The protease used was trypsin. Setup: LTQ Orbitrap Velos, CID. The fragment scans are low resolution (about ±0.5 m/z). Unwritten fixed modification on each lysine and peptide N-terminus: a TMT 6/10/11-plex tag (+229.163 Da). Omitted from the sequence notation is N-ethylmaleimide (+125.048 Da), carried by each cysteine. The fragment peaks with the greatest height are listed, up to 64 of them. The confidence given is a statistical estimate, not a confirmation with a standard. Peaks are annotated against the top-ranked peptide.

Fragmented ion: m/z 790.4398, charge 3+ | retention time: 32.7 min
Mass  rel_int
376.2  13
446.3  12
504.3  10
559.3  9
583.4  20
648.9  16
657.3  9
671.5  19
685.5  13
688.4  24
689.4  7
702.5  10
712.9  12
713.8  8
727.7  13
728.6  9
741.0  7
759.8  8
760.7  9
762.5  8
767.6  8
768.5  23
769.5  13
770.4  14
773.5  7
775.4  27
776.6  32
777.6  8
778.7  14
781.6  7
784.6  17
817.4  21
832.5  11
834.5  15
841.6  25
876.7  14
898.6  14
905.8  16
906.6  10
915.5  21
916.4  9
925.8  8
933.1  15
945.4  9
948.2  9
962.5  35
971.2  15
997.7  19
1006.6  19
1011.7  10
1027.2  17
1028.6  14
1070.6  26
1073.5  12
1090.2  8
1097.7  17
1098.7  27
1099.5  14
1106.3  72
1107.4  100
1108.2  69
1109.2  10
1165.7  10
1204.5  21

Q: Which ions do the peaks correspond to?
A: 376.2 y1, 702.5 y4, 915.5 y6, 1028.6 y7, 1165.7 y8, 583.4 y8^2, 648.9 y9^2, 712.9 y10^2, 841.6 y12^2, 962.5 y14^2, 1027.2 y15^2, 446.3 b2, 559.3 b3, 688.4 b4, 817.4 b5, 945.4 b6, 1073.5 b7, 1204.5 b8, 671.5 b9^2, 834.5 b12^2, 997.7 b15^2, 898.6 y6-NH3, 1011.7 y7-NH3, 776.6 y11^2 or b11-NH3^2, 689.4 b4 13C, 916.4 y6 13C

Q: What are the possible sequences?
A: SELEEQQMHLNVGLRK
Confidence: very high

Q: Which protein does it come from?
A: Cytoplasmic dynein 1 heavy chain 1 (Dync1h1, Q9JHU4), residues 3190 to 3205.

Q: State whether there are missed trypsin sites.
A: 1: after R15.

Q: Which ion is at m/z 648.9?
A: m/z 648.9 corresponds to y9^2, i.e. the last 9 residues (MHLNVGLRK), charge 2+.

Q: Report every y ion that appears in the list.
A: y1, y4, y6, y7, y8, y9, y10, y12, y14 and y15.